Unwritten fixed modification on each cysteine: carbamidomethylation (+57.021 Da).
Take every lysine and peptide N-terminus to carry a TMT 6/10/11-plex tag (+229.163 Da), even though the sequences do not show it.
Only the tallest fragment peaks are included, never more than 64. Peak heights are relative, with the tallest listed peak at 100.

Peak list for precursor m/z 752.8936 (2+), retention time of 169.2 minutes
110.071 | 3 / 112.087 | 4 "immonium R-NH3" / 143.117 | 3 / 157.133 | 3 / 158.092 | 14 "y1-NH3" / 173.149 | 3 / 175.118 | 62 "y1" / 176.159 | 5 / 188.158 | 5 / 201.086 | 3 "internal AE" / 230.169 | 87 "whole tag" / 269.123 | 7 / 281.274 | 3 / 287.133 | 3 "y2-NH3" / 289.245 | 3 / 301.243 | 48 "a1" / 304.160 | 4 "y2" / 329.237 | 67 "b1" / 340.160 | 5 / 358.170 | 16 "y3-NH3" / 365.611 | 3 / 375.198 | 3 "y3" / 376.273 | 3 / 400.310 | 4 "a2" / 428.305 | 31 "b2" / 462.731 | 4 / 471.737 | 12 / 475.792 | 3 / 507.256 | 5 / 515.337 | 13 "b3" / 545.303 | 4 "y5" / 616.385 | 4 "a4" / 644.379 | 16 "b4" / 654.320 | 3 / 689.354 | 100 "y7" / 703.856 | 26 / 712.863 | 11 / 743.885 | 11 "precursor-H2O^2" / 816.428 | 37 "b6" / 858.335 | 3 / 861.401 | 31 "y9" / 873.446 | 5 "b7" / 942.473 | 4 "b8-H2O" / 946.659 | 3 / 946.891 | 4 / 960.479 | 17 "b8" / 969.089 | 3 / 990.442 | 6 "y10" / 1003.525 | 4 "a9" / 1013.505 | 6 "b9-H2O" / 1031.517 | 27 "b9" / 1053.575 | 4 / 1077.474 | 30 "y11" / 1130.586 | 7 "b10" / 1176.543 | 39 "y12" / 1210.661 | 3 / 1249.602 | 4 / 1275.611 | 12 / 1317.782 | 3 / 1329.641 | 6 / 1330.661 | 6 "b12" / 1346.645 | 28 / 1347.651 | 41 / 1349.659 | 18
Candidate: VVSEGDGSAVAER
ID confidence: almost certain, 99%
PTMs: only the fixed ones
Calculated monoisotopic mass: 1503.7732 Da
Precursor error: -0.4 ppm
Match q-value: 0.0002
Source protein: Alcohol dehydrogenase-like N-terminal domain-containing protein (CHLRE_06g305600v5, A0A2K3DR99)
Location: 224-236
Species: Chlamydomonas reinhardtii
Neutral mass: 1503.773 Da
Stretches of unproven order: G5-D6

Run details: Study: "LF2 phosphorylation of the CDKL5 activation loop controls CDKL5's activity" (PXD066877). The sample was sourced from Chlamydomonas reinhardtii. The sample: method: TMT 6-plex, Q Exactive Plus. Enzymatic digestion was performed using trypsin. Fragmentation by HCD.